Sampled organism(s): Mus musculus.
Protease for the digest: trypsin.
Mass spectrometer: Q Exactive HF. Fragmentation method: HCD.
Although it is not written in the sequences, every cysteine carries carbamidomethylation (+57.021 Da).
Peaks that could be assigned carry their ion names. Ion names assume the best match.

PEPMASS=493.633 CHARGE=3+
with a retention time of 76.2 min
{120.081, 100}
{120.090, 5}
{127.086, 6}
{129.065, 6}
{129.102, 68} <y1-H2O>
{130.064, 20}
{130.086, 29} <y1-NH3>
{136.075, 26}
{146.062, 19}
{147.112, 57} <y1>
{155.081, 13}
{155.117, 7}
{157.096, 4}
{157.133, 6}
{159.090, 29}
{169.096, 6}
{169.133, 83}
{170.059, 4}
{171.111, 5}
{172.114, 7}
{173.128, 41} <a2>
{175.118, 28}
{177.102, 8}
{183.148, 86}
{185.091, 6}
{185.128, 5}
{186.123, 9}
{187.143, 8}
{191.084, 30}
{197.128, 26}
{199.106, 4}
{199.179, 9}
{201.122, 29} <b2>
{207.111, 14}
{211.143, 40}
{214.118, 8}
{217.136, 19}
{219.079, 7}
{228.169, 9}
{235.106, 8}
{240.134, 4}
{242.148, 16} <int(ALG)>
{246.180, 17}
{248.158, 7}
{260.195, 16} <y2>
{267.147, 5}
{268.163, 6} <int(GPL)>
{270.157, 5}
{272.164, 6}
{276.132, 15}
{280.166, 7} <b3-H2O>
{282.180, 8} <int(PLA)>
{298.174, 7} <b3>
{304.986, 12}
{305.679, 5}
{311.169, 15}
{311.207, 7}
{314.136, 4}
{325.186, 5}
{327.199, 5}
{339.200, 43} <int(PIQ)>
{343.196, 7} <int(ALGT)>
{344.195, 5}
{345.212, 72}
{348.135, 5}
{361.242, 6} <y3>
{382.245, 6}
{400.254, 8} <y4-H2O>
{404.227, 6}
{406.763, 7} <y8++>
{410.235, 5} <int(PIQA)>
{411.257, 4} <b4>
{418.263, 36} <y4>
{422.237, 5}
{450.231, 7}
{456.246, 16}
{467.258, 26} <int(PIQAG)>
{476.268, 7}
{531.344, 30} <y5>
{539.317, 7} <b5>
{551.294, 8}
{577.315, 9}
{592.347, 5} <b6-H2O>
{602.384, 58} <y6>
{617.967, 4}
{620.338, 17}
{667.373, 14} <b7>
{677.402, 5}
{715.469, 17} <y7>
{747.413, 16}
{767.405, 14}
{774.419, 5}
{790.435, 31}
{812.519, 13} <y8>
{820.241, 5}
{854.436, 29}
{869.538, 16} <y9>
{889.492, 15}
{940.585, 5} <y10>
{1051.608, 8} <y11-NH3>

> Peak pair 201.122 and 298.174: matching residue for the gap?
A gap of 97.052 fits proline (P), residue mass 97.053.

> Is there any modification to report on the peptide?
The answer is no.

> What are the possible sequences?
LSPIQAGPLALGTLK
Match probability: 99%